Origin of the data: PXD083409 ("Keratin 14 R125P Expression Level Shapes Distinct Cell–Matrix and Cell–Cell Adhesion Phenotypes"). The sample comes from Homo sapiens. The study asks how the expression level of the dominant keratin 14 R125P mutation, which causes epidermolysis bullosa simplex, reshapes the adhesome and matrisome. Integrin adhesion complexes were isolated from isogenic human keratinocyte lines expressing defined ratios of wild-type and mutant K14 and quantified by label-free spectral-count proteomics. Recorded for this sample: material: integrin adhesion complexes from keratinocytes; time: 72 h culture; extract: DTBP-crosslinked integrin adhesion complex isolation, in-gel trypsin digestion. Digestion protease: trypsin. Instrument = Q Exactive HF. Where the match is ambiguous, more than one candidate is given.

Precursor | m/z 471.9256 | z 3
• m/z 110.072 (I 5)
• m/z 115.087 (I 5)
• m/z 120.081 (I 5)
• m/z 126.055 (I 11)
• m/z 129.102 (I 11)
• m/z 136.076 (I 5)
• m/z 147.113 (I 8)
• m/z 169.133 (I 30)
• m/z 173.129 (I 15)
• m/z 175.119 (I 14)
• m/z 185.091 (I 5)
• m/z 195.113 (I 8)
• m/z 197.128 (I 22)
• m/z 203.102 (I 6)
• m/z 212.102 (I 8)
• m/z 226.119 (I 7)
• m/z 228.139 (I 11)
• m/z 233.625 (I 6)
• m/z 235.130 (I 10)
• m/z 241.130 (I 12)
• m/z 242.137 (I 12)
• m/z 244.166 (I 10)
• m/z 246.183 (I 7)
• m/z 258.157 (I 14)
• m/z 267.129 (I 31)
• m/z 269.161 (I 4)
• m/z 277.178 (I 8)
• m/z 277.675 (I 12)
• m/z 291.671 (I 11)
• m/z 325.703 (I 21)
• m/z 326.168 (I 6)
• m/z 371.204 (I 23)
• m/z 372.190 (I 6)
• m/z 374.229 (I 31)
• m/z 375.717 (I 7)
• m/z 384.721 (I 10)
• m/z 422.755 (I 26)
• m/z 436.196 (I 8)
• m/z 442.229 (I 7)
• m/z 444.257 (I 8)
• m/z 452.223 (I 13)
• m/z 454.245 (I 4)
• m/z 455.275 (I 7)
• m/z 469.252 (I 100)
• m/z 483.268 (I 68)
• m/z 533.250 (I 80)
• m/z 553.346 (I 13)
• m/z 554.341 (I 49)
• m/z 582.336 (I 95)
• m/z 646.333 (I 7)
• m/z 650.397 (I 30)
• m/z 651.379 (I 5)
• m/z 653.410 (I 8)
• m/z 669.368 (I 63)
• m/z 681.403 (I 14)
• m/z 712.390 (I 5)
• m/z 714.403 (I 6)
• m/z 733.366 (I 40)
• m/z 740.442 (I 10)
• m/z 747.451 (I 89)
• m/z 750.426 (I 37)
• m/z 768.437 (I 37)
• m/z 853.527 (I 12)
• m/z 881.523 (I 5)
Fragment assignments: y1 at 175.119 | y3 at 436.196 | y4 at 533.250 | y4^2 at 267.129 | y5 at 646.333 | y6 at 733.366 | b2 at 258.157 | b4 at 483.268 | b4^2 at 242.137 | b5 at 582.336 | b5^2 at 291.671 | b6 at 681.403 | b7 at 768.437 | b7^2 at 384.721 | b8 at 881.523 | y4-CH4SO at 469.252 | y4-CH4SO^2 at 235.130 | y6-CH4SO at 669.368 | b2-NH3 at 241.130 | b4-NH3^2 at 233.625 | b7-H2O at 750.426 | b7-H2O^2 at 375.717 | a4 at 455.275 | a5 at 554.341 | a6 at 653.410 | a7 at 740.442 | a8 at 853.527 | int. PN at 212.102 | int. PQ at 226.119
Plausible peptides:
1) TRPQVVSLPNM[Oxidation]R: 99%
PTMs: oxidation on M11; Calculated mass: 1412.7558 Da; Mass error: -0.6 ppm; Share of listed intensity explained: 62%; Bond coverage: 8 of 11; Neutral mass: 1412.755 Da